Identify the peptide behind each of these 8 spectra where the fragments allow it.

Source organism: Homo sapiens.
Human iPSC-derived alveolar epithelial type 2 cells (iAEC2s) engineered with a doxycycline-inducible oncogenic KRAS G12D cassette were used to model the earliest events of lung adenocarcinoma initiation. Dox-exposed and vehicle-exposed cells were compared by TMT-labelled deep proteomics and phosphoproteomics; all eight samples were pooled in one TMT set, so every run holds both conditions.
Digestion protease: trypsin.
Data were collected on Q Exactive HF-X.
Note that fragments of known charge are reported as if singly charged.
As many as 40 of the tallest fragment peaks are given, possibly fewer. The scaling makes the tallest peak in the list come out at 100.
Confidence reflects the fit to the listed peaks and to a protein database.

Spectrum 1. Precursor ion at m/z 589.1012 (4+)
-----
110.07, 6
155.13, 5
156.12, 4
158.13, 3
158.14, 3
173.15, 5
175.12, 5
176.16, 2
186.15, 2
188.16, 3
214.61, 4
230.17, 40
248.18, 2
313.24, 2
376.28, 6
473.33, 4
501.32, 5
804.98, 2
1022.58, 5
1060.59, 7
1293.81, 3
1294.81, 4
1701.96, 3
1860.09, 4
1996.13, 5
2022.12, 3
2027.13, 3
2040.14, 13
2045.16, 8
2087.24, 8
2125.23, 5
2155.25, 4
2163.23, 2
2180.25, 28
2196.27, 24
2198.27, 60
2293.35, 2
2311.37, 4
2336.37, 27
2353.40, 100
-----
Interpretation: (tmt)-C(cam)TK(tmt)PDRK(tmt)EFQK(tmt) (confidence 60%)
Annotation: y1 at 376.28, y6 at 1293.81, b5 at 1060.59, prec at 2353.40, cleaved tag at 230.17, y6 iso1 at 1294.81

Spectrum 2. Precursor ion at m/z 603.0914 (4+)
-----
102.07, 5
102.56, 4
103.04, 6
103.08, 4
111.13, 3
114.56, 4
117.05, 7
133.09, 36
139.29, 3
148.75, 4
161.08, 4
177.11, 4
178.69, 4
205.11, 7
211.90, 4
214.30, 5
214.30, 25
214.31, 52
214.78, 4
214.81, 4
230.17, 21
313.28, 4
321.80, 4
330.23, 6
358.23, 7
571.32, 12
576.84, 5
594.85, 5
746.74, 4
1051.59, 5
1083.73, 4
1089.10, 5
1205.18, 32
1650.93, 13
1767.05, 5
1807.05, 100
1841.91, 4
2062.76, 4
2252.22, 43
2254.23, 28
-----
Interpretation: (tmt)-QTGSPGM(ox)IYRNLGK(tmt)SGLR (confidence 60%)
Annotation: y14 at 1807.05, b1 at 358.23, a1 at 330.23, prec^2 at 1205.18, cleaved tag at 230.17

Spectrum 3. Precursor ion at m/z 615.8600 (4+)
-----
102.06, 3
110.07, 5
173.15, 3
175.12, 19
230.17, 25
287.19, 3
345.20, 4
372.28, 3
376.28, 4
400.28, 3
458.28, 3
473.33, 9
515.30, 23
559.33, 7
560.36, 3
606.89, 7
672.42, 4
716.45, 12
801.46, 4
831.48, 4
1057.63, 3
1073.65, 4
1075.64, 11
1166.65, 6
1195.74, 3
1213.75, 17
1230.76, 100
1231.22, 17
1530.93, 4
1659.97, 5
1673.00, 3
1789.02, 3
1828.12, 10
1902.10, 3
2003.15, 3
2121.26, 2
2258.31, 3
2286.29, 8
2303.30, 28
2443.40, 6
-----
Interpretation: (tmt)-DLTLEENQVK(tmt)K(tmt)YHR (confidence 99%)
Annotation: y1 at 175.12, y8 at 1530.93, y9 at 1659.97, y10 at 1789.02, y11 at 1902.10, y12 at 2003.15, b1 at 345.20, b2 at 458.28, b3 at 559.33, b4 at 672.42, b5 at 801.46, imm(E) at 102.06, imm(H) at 110.07, cleaved tag at 230.17

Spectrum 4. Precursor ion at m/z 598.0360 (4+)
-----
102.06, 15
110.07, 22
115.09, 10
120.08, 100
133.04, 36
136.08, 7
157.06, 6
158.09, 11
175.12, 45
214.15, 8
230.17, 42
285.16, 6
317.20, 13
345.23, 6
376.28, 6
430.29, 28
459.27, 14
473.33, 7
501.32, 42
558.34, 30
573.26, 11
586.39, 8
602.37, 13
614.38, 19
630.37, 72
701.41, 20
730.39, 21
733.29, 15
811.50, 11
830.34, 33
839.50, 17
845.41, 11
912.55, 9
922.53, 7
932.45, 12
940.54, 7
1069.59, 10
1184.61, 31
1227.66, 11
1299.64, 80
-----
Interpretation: (tmt)-RVEPQTEDDLFPC(cam)TC(cam)HR (confidence 99%)
Annotation: y1 at 175.12, y4 at 573.26, y5 at 733.29, y6 at 830.34, b3 at 614.38, b5 at 839.50, b6 at 940.54, b7 at 1069.59, b8 at 1184.61, b9 at 1299.64, y1-NH3 at 158.09, b6-H2O at 922.53, a3 at 586.39, a5 at 811.50, a6 at 912.55, imm(E) at 102.06, imm(H) at 110.07, imm(F) at 120.08, imm(C(cam)) at 133.04, cleaved tag at 230.17

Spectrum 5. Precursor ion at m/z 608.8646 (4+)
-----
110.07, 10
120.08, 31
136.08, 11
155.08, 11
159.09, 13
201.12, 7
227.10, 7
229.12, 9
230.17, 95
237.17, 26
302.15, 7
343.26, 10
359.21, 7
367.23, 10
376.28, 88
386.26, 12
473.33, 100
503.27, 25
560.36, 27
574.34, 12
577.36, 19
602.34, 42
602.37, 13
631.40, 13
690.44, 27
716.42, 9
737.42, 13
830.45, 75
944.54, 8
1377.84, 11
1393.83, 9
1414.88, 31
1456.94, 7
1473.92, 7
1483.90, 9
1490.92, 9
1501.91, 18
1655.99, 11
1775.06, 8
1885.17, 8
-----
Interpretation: (tmt)-EGSVLDILK(tmt)SPGFASPK(tmt) (confidence 99%)
Annotation: y1 at 376.28, y2 at 473.33, y2^2 at 237.17, y3 at 560.36, y4 at 631.40, b1 at 359.21, b3 at 503.27, b4 at 602.34, b6 at 830.45, a4 at 574.34, int. PG at 155.08, int. LD-CO at 201.12, int. LD at 229.12, int. PGF at 302.15, imm(F) at 120.08, cleaved tag at 230.17

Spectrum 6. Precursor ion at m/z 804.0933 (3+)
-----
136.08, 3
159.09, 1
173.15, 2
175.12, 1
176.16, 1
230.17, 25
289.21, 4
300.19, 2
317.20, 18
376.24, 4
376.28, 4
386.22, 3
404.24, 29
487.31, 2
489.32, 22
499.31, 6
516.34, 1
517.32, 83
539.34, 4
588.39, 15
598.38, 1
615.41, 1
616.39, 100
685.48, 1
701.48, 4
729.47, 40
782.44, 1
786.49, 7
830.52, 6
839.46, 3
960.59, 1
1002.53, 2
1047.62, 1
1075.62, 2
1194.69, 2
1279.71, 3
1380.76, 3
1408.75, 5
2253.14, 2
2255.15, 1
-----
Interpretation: (tmt)-QK(tmt)DGTSFGEYGGWYK(tmt) (confidence 90%)
Annotation: y1 at 376.28, y2 at 539.34, y4 at 782.44, y5 at 839.46, y6 at 1002.53, b3 at 830.52, b6 at 1075.62, b8 at 1279.71, b9 at 1408.75, a6 at 1047.62, a9 at 1380.76, imm(Y) at 136.08, imm(W) at 159.09, cleaved tag at 230.17

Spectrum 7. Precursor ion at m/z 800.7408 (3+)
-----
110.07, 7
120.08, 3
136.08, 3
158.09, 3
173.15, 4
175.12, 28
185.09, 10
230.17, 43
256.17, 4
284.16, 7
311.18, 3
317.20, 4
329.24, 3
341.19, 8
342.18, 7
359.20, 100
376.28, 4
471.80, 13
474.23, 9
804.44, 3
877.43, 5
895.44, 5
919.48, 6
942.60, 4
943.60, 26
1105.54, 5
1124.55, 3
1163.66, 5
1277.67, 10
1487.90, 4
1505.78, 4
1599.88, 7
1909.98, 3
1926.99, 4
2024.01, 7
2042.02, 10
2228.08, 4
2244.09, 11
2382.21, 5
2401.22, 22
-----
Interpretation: (tmt)-VFC(cam)VEEEDSESSLQK(tmt)R (confidence 60%)
Annotation: y1 at 175.12, y8 at 1163.66, b1 at 329.24, y1-NH3 at 158.09, imm(F) at 120.08, cleaved tag at 230.17

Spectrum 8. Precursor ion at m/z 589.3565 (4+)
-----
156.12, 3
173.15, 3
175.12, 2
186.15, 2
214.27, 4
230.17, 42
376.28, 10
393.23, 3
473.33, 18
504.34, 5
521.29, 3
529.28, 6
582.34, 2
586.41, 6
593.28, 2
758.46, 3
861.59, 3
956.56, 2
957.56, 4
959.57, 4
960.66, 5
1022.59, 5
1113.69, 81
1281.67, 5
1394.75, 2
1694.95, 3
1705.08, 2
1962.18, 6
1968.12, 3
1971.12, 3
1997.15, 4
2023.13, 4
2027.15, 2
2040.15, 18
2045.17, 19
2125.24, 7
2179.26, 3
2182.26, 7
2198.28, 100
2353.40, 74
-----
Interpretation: (tmt)-YQEC(cam)NK(tmt)IVK(tmt)QK(tmt) (confidence 90%)
Annotation: y1 at 376.28, y2 at 504.34, y3 at 861.59, y4 at 960.66, y8 at 1705.08, y10 at 1962.18, b1 at 393.23, b2 at 521.29, b6 at 1281.67, b7 at 1394.75, cleaved tag at 230.17